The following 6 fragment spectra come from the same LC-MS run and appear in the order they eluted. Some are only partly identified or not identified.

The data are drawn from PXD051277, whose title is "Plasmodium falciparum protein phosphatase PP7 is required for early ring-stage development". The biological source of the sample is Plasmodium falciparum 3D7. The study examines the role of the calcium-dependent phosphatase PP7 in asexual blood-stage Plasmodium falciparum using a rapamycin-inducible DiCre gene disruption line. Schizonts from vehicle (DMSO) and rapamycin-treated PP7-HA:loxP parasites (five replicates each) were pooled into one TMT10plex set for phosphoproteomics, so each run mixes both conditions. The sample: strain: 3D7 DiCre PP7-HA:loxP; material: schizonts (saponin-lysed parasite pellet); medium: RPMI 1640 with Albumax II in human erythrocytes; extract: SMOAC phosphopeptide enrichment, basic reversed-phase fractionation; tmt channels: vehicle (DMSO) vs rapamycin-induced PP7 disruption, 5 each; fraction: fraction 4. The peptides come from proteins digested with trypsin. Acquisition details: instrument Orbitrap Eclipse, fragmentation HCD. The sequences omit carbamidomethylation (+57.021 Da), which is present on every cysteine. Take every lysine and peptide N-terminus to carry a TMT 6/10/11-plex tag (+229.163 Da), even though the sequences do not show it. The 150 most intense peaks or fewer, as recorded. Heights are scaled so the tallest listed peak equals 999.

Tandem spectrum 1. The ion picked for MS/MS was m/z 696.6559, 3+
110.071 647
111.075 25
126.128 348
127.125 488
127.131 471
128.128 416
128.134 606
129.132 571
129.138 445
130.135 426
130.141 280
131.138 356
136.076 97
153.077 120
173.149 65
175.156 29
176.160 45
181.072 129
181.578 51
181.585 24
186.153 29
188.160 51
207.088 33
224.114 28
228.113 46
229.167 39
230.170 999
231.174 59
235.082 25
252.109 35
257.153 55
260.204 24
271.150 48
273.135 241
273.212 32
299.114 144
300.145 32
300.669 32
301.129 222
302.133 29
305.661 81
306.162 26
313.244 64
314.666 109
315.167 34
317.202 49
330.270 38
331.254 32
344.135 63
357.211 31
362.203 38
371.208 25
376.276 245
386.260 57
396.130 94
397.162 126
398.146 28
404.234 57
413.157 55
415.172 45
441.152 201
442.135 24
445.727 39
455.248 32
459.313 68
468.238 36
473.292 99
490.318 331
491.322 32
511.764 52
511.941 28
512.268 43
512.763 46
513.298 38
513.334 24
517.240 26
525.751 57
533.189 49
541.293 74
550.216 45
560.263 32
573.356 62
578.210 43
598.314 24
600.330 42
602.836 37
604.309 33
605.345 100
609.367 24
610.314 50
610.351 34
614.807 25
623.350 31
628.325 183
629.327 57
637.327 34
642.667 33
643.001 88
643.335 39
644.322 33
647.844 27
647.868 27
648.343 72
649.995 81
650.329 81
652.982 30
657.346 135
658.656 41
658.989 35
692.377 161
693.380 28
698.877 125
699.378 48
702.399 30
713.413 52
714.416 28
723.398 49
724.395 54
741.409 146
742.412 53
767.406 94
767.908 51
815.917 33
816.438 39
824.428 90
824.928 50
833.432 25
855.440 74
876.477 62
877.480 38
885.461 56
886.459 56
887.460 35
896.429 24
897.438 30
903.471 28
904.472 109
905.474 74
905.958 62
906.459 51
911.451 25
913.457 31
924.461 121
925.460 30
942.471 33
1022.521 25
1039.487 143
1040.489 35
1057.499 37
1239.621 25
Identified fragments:
| m/z | ion |
|---|---|
| 110.071 | imm(H) |
| 111.075 | imm(H) iso1 |
| 126.128 | tag reporter |
| 127.125 | tag reporter |
| 127.131 | tag reporter |
| 128.128 | tag reporter |
| 128.134 | tag reporter |
| 129.132 | tag reporter |
| 129.138 | tag reporter |
| 130.135 | tag reporter |
| 130.141 | tag reporter |
| 131.138 | tag reporter |
| 136.076 | imm(Y) |
| 230.170 | whole tag |
| 231.174 | whole tag iso1 |
| 271.150 | b3^2 |
| 305.661 | b4-18^2 |
| 306.162 | b4-18^2 iso1 |
| 314.666 | b4^2 |
| 315.167 | b4^2 iso1 |
| 317.202 | b1 |
| 362.203 | b5-18^2 |
| 371.208 | b5^2 |
| 376.276 | y1 |
| 404.234 | b2 |
| 459.313 | y2-64 |
| 513.298 | a3 |
| 541.293 | b3 |
| 573.356 | y3-64 |
| 600.330 | a4 |
| 610.314 | b4-18 |
| 628.325 | b4 |
| 629.327 | b4 iso1 |
| 702.399 | y4-64 |
| 713.413 | a5 |
| 714.416 | a5 iso1 |
| 723.398 | b5-18 |
| 741.409 | b5 |
| 742.412 | b5 iso1 |
| 816.438 | y5-64 |
| 876.477 | a6 |
| 877.480 | a6 iso1 |
| 886.459 | b6-18 |
| 887.460 | b6-18 iso1 |
| 904.472 | b6 |
| 905.474 | b6 iso1 |
Plausible peptides: {"SSHSLYHS[Phospho]NENM[Oxidation]K": 0.85, "SSHSLYHS[Phospho]NEM[Oxidation]NK": 0.05}
The order of two neighbouring residues is in doubt.

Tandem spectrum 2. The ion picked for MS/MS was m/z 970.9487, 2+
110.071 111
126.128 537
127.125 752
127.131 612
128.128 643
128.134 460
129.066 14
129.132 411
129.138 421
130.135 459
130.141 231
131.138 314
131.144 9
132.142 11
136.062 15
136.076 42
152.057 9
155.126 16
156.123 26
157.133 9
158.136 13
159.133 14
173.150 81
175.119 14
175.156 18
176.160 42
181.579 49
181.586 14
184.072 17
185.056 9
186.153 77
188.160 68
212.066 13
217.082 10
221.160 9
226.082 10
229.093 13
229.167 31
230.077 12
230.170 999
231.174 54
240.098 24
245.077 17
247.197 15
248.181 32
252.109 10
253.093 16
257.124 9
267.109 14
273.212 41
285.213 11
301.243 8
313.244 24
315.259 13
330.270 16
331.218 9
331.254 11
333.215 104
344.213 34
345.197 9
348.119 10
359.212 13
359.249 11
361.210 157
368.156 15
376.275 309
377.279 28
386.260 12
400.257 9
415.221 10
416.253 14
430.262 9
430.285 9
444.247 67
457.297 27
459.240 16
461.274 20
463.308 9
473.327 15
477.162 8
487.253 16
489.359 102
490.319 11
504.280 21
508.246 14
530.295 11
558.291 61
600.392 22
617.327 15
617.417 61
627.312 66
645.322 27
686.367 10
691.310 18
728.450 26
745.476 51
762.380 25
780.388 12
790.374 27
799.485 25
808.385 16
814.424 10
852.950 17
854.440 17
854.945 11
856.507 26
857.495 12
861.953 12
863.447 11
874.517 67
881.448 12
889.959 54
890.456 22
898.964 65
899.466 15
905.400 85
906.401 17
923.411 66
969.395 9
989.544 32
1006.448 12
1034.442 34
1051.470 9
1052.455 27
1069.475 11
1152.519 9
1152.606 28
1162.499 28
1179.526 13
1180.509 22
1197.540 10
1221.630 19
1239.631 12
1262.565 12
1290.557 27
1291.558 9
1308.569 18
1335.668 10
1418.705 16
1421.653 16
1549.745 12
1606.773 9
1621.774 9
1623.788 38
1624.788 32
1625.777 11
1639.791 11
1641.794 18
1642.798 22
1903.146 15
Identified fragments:
| m/z | ion |
|---|---|
| 126.128 | tag reporter |
| 127.125 | tag reporter |
| 127.131 | tag reporter |
| 128.128 | tag reporter |
| 128.134 | tag reporter |
| 129.132 | tag reporter |
| 129.138 | tag reporter |
| 130.135 | tag reporter |
| 130.141 | tag reporter |
| 131.138 | tag reporter |
| 131.144 | tag reporter |
| 132.142 | tag reporter iso1 |
| 136.076 | imm(Y) |
| 230.170 | whole tag |
| 231.174 | whole tag iso1 |
| 333.215 | a1 |
| 359.249 | y1-17 |
| 361.210 | b1 |
| 376.275 | y1 |
| 377.279 | y1 iso1 |
| 444.247 | b2-64 |
| 489.359 | y2 |
| 508.246 | b2 |
| 558.291 | b3-64 |
| 600.392 | y3-17 |
| 617.417 | y3 |
| 691.310 | b4-98 |
| 728.450 | y4-17 |
| 745.476 | y4 |
| 856.507 | y5-18 |
| 857.495 | y5-17 |
| 874.517 | y5 |
| 989.544 | y6 |
| 1152.606 | y7 |
| 1221.630 | y8-98 |
| 1335.668 | y9-98 |
Plausible peptides: {"MM[Oxidation]NS[Phospho]YDEQQLK": 0.98}

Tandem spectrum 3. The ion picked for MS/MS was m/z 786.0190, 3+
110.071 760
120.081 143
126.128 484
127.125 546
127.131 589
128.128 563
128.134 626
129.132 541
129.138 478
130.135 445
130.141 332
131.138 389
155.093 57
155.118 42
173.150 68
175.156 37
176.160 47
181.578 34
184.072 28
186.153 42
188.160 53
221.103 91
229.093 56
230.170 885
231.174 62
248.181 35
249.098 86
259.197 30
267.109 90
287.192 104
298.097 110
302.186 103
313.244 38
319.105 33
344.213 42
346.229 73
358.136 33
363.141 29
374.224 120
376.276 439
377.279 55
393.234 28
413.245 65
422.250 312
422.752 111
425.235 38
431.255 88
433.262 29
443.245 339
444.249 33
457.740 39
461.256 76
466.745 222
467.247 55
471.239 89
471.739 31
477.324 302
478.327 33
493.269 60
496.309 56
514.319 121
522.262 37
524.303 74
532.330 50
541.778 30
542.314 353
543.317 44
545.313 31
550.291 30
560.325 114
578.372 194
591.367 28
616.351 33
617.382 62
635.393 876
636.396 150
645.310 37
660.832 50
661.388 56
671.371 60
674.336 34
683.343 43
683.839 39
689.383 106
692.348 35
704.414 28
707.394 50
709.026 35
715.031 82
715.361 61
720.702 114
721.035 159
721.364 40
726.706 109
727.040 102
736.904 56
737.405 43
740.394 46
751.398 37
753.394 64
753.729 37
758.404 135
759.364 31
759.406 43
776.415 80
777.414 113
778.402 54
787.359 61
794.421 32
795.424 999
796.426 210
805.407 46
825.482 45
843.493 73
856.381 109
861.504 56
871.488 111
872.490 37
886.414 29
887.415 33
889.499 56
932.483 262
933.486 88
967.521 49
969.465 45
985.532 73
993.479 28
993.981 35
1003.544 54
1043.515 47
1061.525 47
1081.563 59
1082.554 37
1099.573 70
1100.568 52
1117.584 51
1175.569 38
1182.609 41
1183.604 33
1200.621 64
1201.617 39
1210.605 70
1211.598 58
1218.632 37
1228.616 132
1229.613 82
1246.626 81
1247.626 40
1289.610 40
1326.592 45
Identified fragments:
| m/z | ion |
|---|---|
| 110.071 | imm(H) |
| 120.081 | imm(F) |
| 126.128 | tag reporter |
| 127.125 | tag reporter |
| 127.131 | tag reporter |
| 128.128 | tag reporter |
| 128.134 | tag reporter |
| 129.132 | tag reporter |
| 129.138 | tag reporter |
| 130.135 | tag reporter |
| 130.141 | tag reporter |
| 131.138 | tag reporter |
| 229.093 | int. NN |
| 230.170 | whole tag |
| 231.174 | whole tag iso1 |
| 249.098 | int. EH-18 |
| 259.197 | a1 |
| 267.109 | int. EH |
| 287.192 | b1 |
| 298.097 | int. HC |
| 319.105 | int. CGT |
| 346.229 | a2 |
| 358.136 | int. NNE |
| 374.224 | b2 |
| 376.276 | y1 |
| 377.279 | y1 iso1 |
| 443.245 | b3-98 |
| 444.249 | b3-98 iso1 |
| 457.740 | y6-18^2 |
| 466.745 | y6^2 |
| 467.247 | y6^2 iso1 |
| 477.324 | y2 |
| 478.327 | y2 iso1 |
| 522.262 | y7-18^2 |
| 542.314 | b4-98 |
| 543.317 | b4-98 iso1 |
| 578.372 | y3 |
| 617.382 | y4-18 |
| 635.393 | y4 |
| 636.396 | y4 iso1 |
| 645.310 | y9^2 |
| 689.383 | b5-98 |
| 777.414 | y5-18 |
| 778.402 | y5-17 |
| 795.424 | y5 |
| 796.426 | y5 iso1 |
| 856.381 | b6-98 |
| 932.483 | y6 |
| 933.486 | y6 iso1 |
| 969.465 | b7-98 |
| 1043.515 | y7-18 |
| 1061.525 | y7 |
| 1175.569 | y8 |
| 1289.610 | y9 |
| 1326.592 | b10-98 |
Plausible peptides: {"GSS[Phospho]VFS[Phospho]INNEHCGTTK": 0.98}

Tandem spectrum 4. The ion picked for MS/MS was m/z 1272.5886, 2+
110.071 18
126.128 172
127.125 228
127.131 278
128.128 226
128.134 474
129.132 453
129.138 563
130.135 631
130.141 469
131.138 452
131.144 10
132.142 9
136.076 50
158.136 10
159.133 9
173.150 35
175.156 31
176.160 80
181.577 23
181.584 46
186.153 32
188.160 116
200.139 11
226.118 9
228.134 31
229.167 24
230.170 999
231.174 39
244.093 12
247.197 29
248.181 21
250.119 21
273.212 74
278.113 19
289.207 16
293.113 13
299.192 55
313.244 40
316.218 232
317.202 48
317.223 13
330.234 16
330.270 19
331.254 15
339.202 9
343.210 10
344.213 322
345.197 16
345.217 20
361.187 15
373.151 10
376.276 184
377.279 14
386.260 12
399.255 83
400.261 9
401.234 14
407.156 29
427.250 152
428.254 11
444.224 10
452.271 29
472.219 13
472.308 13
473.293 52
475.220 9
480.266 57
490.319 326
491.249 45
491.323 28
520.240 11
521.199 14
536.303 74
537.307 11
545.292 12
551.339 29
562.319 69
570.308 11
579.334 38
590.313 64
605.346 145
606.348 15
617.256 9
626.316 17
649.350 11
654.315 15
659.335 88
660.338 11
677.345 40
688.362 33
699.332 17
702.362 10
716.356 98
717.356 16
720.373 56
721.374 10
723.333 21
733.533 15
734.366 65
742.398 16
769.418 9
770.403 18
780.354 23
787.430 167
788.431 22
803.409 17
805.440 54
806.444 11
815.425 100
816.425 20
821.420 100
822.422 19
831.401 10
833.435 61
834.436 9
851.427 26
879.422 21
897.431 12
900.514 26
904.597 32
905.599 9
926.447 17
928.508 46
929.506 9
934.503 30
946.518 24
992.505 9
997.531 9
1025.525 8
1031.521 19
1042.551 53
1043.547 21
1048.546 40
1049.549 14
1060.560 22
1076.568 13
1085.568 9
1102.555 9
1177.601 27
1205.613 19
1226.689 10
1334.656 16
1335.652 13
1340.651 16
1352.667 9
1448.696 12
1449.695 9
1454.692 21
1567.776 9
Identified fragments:
| m/z | ion |
|---|---|
| 126.128 | tag reporter |
| 127.125 | tag reporter |
| 127.131 | tag reporter |
| 128.128 | tag reporter |
| 128.134 | tag reporter |
| 129.132 | tag reporter |
| 129.138 | tag reporter |
| 130.135 | tag reporter |
| 130.141 | tag reporter |
| 131.138 | tag reporter |
| 131.144 | tag reporter |
| 132.142 | tag reporter iso1 |
| 136.076 | imm(Y) |
| 230.170 | whole tag |
| 231.174 | whole tag iso1 |
| 316.218 | a1 |
| 317.223 | a1 iso1 |
| 344.213 | b1 |
| 345.217 | b1 iso1 |
| 376.276 | y1 |
| 377.279 | y1 iso1 |
| 407.156 | int. NYE |
| 427.250 | b2-64 |
| 428.254 | b2-64 iso1 |
| 472.308 | y2-18 |
| 473.293 | y2-17 |
| 490.319 | y2 |
| 491.249 | b2 |
| 491.323 | y2 iso1 |
| 520.240 | int. INYE |
| 521.199 | int. NYEN |
| 590.313 | b3-64 |
| 605.346 | y3 |
| 606.348 | y3 iso1 |
| 626.316 | a3 |
| 654.315 | b3 |
| 702.362 | y4-18 |
| 720.373 | y4 |
| 721.374 | y4 iso1 |
| 723.333 | b4-98 |
| 780.354 | b5-98 |
| 803.409 | y5-18 |
| 821.420 | y5 |
| 822.422 | y5 iso1 |
| 879.422 | b6-98 |
| 934.503 | y6 |
| 992.505 | b7-98 |
| 1031.521 | y7-17 |
| 1048.546 | y7 |
| 1049.549 | y7 iso1 |
| 1177.601 | y8 |
| 1340.651 | y9 |
| 1454.692 | y10 |
| 1567.776 | y11 |
Plausible peptides: {"NM[Oxidation]YS[Phospho]GVINYENITDDNK": 0.99}

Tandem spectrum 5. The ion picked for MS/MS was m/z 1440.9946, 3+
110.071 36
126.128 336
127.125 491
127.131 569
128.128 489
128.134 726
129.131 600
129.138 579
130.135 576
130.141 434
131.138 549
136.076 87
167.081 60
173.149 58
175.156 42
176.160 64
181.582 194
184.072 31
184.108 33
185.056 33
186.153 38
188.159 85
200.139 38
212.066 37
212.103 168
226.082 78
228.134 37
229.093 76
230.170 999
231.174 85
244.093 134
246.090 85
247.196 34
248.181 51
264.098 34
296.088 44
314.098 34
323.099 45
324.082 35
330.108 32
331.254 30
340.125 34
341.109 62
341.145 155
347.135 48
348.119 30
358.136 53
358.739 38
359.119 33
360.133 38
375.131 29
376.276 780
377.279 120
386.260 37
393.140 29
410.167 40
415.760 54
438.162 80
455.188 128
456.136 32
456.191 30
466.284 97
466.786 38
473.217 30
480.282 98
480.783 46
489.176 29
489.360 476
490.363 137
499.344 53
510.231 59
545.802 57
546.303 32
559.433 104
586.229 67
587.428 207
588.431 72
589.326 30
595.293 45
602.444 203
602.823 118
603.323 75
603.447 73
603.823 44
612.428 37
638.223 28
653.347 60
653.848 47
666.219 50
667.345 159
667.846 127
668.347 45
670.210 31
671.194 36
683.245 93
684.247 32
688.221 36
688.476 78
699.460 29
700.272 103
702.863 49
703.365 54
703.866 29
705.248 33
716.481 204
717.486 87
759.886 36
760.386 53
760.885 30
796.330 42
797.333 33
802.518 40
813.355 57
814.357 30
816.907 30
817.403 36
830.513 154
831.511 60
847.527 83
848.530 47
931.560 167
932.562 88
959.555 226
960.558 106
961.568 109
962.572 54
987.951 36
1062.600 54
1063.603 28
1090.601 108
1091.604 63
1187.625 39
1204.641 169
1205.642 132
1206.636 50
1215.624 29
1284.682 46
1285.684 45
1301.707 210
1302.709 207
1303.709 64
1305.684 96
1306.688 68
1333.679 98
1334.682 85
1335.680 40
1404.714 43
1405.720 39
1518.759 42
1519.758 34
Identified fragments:
| m/z | ion |
|---|---|
| 126.128 | tag reporter |
| 127.125 | tag reporter |
| 127.131 | tag reporter |
| 128.128 | tag reporter |
| 128.134 | tag reporter |
| 129.131 | tag reporter |
| 129.138 | tag reporter |
| 130.135 | tag reporter |
| 130.141 | tag reporter |
| 131.138 | tag reporter |
| 136.076 | imm(Y) |
| 184.108 | int. PN-28 |
| 200.139 | int. NI-28 |
| 212.103 | int. PN |
| 226.082 | int. EN-18 |
| 228.134 | int. NI |
| 229.093 | int. NN |
| 230.170 | whole tag |
| 231.174 | whole tag iso1 |
| 244.093 | int. EN |
| 246.090 | int. MN |
| 340.125 | int. NNE-18 |
| 341.109 | int. NED-18 |
| 341.145 | int. PNE |
| 358.136 | int. NNE |
| 358.739 | b2^2 |
| 359.119 | int. NED |
| 360.133 | int. NMN |
| 375.131 | int. NEM |
| 376.276 | y1 |
| 377.279 | y1 iso1 |
| 393.140 | int. DNY |
| 415.760 | b3^2 |
| 455.188 | int. PNEN |
| 456.191 | int. PNEN iso1 |
| 473.217 | int. NMNI |
| 480.282 | b4^2 |
| 480.783 | b4^2 iso1 |
| 489.176 | int. NEMN |
| 489.360 | y2 |
| 490.363 | y2 iso1 |
| 545.802 | b5^2 |
| 546.303 | b5^2 iso1 |
| 559.433 | a1 |
| 586.229 | int. PNENM |
| 587.428 | b1 |
| 588.431 | b1 iso1 |
| 602.444 | y3 |
| 602.823 | b6^2 |
| 603.323 | b6^2 iso1 |
| 603.447 | y3 iso1 |
| 603.823 | b6^2 iso2 |
| 667.345 | b7^2 |
| 667.846 | b7^2 iso1 |
| 668.347 | b7^2 iso2 |
| 688.476 | a2 |
| 699.460 | y4-17 |
| 700.272 | int. PNENMN |
| 702.863 | b8^2 |
| 703.365 | b8^2 iso1 |
| 703.866 | b8^2 iso2 |
| 759.886 | b9^2 |
| 760.386 | b9^2 iso1 |
| 760.885 | b9^2 iso2 |
| 802.518 | a3 |
| 816.907 | b10^2 |
| 817.403 | b10^2 iso1 |
| 830.513 | b3 |
| 831.511 | b3 iso1 |
| 847.527 | y5 |
| 848.530 | y5 iso1 |
| 931.560 | a4 |
| 932.562 | a4 iso1 |
| 959.555 | b4 |
| 960.558 | b4 iso1 |
| 961.568 | y6 |
| 962.572 | y6 iso1 |
| 1062.600 | a5 |
| 1063.603 | a5 iso1 |
| 1090.601 | b5 |
| 1091.604 | b5 iso1 |
| 1204.641 | b6 |
| 1205.642 | b6 iso1 |
| 1206.636 | b6 iso2 |
| 1284.682 | y9-17 |
| 1285.684 | y9-17 iso1 |
| 1301.707 | y9 |
| 1302.709 | y9 iso1 |
| 1303.709 | y9 iso2 |
| 1305.684 | a7 |
| 1306.688 | a7 iso1 |
| 1333.679 | b7 |
| 1334.682 | b7 iso1 |
| 1335.680 | b7 iso2 |
| 1404.714 | b8 |
| 1405.720 | b8 iso1 |
| 1518.759 | b9 |
| 1519.758 | b9 iso1 |
Plausible peptides: {"KENEMNEANNNEDNYS[Phospho]DENNIPNENMNIIK": 0.85, "KENEMNEANNNEDNY[Phospho]SDENNIPNENMNIIK": 0.15}
The site of the modification is ambiguous.

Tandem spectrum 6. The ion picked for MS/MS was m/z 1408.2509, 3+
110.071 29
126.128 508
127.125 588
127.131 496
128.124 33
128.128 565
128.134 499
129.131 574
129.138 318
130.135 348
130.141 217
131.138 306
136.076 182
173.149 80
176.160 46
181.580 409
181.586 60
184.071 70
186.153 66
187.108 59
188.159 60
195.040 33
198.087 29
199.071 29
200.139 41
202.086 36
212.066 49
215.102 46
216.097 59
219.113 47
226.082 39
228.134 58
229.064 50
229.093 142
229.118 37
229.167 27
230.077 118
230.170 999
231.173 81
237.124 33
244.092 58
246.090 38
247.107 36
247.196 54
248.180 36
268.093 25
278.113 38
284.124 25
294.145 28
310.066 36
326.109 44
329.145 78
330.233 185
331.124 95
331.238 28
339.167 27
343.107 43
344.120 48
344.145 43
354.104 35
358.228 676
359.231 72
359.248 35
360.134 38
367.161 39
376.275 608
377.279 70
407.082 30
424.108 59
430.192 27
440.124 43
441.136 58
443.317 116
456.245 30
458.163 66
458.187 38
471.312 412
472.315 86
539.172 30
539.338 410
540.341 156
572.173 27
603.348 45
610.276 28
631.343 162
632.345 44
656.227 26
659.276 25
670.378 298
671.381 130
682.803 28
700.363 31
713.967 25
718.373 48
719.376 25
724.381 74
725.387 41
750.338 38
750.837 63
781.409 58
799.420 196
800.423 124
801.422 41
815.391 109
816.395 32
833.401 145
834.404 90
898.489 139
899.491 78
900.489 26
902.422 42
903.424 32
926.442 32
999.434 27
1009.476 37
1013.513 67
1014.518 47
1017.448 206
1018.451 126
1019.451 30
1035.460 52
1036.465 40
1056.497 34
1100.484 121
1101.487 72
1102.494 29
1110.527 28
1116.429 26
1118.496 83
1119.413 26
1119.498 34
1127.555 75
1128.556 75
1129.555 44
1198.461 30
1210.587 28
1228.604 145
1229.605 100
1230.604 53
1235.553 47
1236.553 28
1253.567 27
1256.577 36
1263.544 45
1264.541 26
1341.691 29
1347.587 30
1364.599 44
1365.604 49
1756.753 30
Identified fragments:
| m/z | ion |
|---|---|
| 126.128 | tag reporter |
| 127.125 | tag reporter |
| 127.131 | tag reporter |
| 128.124 | tag reporter |
| 128.128 | tag reporter |
| 128.134 | tag reporter |
| 129.131 | tag reporter |
| 129.138 | tag reporter |
| 130.135 | tag reporter |
| 130.141 | tag reporter |
| 131.138 | tag reporter |
| 136.076 | imm(Y) |
| 187.108 | int. DV-28 |
| 198.087 | int. TN-18 |
| 200.139 | int. NI-28 |
| 215.102 | int. DV |
| 216.097 | int. TN |
| 226.082 | int. EN-18 |
| 228.134 | int. NI |
| 229.093 | int. NN |
| 229.118 | int. VE |
| 230.077 | int. ND |
| 230.170 | whole tag |
| 231.173 | whole tag iso1 |
| 244.092 | int. EN |
| 246.090 | int. NM |
| 278.113 | int. YN |
| 329.145 | int. NDV |
| 330.233 | a1 |
| 331.124 | int. TND |
| 331.238 | a1 iso1 |
| 344.120 | int. NND |
| 344.145 | int. DVE |
| 358.228 | b1 |
| 359.231 | b1 iso1 |
| 359.248 | y1-17 |
| 360.134 | int. NNM |
| 376.275 | y1 |
| 377.279 | y1 iso1 |
| 430.192 | int. TNDV |
| 443.317 | a2 |
| 456.245 | int. VENI |
| 458.163 | int. NNND |
| 458.187 | int. NDVE |
| 471.312 | b2 |
| 472.315 | b2 iso1 |
| 539.338 | y2 |
| 540.341 | y2 iso1 |
| 603.348 | a3 |
| 631.343 | b3 |
| 632.345 | b3 iso1 |
| 670.378 | y3 |
| 671.381 | y3 iso1 |
| 700.363 | b4-18 |
| 718.373 | b4 |
| 719.376 | b4 iso1 |
| 781.409 | y4-18 |
| 799.420 | y4 |
| 800.423 | y4 iso1 |
| 801.422 | y4 iso2 |
| 815.391 | b5-18 |
| 816.395 | b5-18 iso1 |
| 833.401 | b5 |
| 834.404 | b5 iso1 |
| 898.489 | y5 |
| 899.491 | y5 iso1 |
| 900.489 | y5 iso2 |
| 902.422 | b6-18 |
| 903.424 | b6-18 iso1 |
| 1013.513 | y6 |
| 1014.518 | y6 iso1 |
| 1017.448 | b7-18 |
| 1018.451 | b7-18 iso1 |
| 1019.451 | b7-18 iso2 |
| 1035.460 | b7 |
| 1036.465 | b7 iso1 |
| 1110.527 | y7-17 |
| 1118.496 | b8-98 |
| 1119.498 | b8-98 iso1 |
| 1127.555 | y7 |
| 1128.556 | y7 iso1 |
| 1129.555 | y7 iso2 |
| 1198.461 | b8-18 |
| 1210.587 | y8-18 |
| 1228.604 | y8 |
| 1229.605 | y8 iso1 |
| 1230.604 | y8 iso2 |
| 1341.691 | y9 |
Plausible peptides: {"QICSDSDT[Phospho]YT[Phospho]YNNMNNNDVENITNDVEMYK": 0.25, "QICSDSDT[Phospho]Y[Phospho]TYNNMNNNDVENITNDVEMYK": 0.15, "QICSDS[Phospho]DTY[Phospho]TYNNMNNNDVENITNDVEMYK": 0.15, "QICSDS[Phospho]DTYT[Phospho]YNNMNNNDVENITNDVEMYK": 0.15}
The site of the modification is ambiguous.